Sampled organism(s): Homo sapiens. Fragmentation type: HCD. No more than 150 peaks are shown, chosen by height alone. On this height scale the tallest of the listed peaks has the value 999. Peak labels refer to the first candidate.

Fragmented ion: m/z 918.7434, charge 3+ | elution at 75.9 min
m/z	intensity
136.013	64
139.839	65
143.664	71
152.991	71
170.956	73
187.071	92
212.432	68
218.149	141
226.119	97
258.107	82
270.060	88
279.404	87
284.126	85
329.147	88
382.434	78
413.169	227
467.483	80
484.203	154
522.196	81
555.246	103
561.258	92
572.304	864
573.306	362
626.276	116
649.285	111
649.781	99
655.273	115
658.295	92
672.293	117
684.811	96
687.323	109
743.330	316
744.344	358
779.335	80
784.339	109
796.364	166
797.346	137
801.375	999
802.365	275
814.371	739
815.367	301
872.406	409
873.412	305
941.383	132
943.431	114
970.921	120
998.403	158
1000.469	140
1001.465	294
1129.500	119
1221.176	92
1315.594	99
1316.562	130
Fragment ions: 218.149 -> y2 | 572.304 -> y5 | 687.323 -> y6 | 744.344 -> y7 | 801.375 -> y8 | 872.406 -> y9 | 943.431 -> y10 | 1000.469 -> y11 | 1129.500 -> y12 | 1315.594 -> y14 | 658.295 -> y14^2 | 970.921 -> y21^2 | 672.293 -> b8 | 743.330 -> b9 | 814.371 -> b10 | 784.339 -> y8-NH3 | 649.285 -> y14-H2O^2 | 684.811 -> y15-H2O^2 | 655.273 -> b8-NH3 | 796.364 -> b10-H2O | 797.346 -> b10-NH3 | 187.071 -> int GE | 226.119 -> int PQ | 258.107 -> int EQ | 284.126 -> int PGE | 329.147 -> int EQA | 413.169 -> int PGEE | 484.203 -> int PGEEA | 573.306 -> y5 M+1 | 649.781 -> y14-H2O^2 M+1 | 873.412 -> y9 M+1
Peptide call: GAASGEQAAAPGEEAAAGEEGAAGGDPQEAK
Posterior probability: 90%
Other candidates: none
Formula: C110H172N34O49
Monoisotopic mass: 2753.2012 Da
Protein: Myristoylated alanine-rich C-kinase substrate (MARCKS, P29966)
Protein positions: 208-238
Measured neutral mass: 2753.208 Da
Order taken from the database: G1-A8, P11-A17, G18-E19, P27-E29, A30-K31